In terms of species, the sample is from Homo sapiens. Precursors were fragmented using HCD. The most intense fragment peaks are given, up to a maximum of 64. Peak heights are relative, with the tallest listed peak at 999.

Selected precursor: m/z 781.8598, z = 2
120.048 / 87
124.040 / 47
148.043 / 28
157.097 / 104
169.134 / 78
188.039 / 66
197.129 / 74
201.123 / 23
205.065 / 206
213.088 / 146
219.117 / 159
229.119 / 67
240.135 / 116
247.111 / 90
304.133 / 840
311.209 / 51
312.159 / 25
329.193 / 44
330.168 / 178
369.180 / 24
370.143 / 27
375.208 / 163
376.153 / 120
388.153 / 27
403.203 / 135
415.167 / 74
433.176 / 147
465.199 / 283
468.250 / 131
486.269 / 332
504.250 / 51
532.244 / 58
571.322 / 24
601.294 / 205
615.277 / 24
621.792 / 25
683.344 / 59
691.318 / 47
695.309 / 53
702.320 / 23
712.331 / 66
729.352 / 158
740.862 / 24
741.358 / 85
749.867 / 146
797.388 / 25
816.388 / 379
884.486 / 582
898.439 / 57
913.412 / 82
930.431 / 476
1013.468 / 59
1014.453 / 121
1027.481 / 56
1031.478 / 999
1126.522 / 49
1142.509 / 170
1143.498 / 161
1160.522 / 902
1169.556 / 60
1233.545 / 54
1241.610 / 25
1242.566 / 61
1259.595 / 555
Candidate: VGM[+15.9949]VETNSQDRPVD (confident)
Error: +0.5 ppm
From protein: Peptidyl-prolyl cis-trans isomerase-like 1 (PPIL1, Q9Y3C6)
Protein positions: 142-155
Species: Homo sapiens
Observed mass: 1561.705 Da
Order taken from the database: V1-G2, P12-D14
Explained peaks:
ion	m/z
y3+	330.168
y4+	486.269
y5+	601.294
y6+	729.352
y7+	816.388
y8+	930.431
y9+	1031.478
y10+	1160.522
y11+	1259.595
b2+	157.097
b3+	304.133
b4+	403.203
b5+	532.244
b11+	1233.545
y3-H2O+	312.159
y6-NH3+	712.331
y8-NH3+	913.412
y9-H2O+	1013.468
y9-NH3+	1014.453
y10-H2O+	1142.509
y10-NH3+	1143.498
y11-NH3+	1242.566
y11-NH3++	621.792
y12-NH3++	695.309
b3-CH4SO+	240.135
b5-CH4SO+	468.250
b6-H2O+	615.277
b11-CH4SO+	1169.556
a4+	375.208
a5+	504.250
precursor-CH4SO++	749.867
PV-CO internal	169.134
PV internal	197.129
VE-CO internal	201.123
GM[+15.9949] internal	205.065
M[+15.9949]V-CO internal	219.117
VE internal	229.119
M[+15.9949]V internal	247.111
M[+15.9949]VE internal	376.153
GM[+15.9949]VE internal	433.176